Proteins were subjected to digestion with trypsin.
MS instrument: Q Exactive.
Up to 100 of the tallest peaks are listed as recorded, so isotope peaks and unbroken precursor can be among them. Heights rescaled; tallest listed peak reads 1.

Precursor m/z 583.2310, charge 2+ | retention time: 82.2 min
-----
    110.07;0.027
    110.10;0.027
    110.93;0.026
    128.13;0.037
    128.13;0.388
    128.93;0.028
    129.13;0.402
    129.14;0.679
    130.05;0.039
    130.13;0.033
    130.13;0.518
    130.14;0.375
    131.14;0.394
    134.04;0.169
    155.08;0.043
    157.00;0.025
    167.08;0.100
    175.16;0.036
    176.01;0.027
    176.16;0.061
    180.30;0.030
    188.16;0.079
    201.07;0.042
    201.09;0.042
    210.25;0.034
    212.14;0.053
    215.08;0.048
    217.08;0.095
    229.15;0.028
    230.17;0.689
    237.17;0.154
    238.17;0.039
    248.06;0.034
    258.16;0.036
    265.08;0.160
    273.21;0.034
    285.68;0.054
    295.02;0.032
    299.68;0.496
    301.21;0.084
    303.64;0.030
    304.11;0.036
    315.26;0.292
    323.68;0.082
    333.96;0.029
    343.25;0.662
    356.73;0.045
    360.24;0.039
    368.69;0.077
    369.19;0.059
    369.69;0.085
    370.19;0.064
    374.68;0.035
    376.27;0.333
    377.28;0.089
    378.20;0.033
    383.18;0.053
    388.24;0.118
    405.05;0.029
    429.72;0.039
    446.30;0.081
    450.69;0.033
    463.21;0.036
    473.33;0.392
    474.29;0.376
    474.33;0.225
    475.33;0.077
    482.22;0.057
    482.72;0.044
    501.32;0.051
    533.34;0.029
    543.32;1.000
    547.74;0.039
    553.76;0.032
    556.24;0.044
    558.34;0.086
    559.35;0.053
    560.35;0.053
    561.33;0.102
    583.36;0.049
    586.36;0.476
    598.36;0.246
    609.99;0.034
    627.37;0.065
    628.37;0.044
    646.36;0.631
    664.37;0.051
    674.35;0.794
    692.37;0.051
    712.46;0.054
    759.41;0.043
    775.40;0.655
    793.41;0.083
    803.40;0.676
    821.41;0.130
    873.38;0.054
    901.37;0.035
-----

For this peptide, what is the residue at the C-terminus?
D, that is, aspartate.

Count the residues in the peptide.
7 amino acid residues.

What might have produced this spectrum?
(tmt)-LMS(ph)MEMD
Estimated confidence: near certain
Other possibilities: n/a

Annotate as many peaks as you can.
128.13 reporter ion | 128.13 reporter ion | 129.13 reporter ion | 129.14 reporter ion | 130.13 reporter ion | 130.13 reporter ion | 130.14 reporter ion | 131.14 reporter ion | 134.04 y1 | 230.17 intact tag | 265.08 y2 | 315.26 a1 | 343.25 b1 | 446.30 a2 | 474.29 b2 | 543.32 b3-H3PO4 | 674.35 b4-H3PO4 | 803.40 b5-H3PO4 | 873.38 a5 | 901.37 b5

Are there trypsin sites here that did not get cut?
Missed cleavages: none.

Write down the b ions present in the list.
b1, b2 and b5.

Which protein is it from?
Prostaglandin F2 receptor negative regulator (PTGFRN, Q9P2B2), residues 873 to 879.

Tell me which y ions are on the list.
y1 and y2.